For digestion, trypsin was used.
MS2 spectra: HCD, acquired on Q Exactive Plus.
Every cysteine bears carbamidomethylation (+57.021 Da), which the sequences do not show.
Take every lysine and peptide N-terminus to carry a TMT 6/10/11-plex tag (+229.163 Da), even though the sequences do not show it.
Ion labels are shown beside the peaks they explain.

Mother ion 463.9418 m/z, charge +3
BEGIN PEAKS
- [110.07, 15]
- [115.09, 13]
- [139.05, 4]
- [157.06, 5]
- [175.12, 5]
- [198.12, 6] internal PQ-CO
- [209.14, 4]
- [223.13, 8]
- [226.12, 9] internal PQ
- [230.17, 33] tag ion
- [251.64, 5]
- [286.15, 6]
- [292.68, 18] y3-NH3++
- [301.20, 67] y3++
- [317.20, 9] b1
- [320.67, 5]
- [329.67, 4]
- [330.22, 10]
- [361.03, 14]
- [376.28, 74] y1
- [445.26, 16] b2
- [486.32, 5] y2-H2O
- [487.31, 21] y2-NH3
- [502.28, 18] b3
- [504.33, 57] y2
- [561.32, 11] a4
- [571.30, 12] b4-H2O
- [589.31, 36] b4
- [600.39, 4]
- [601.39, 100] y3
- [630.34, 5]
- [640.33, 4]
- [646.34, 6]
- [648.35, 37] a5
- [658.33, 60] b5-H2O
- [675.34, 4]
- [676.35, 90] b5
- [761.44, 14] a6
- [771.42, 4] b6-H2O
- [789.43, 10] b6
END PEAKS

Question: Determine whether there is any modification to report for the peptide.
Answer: No, none to report.

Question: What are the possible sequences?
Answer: {"SQGSSIPQK": "99%"}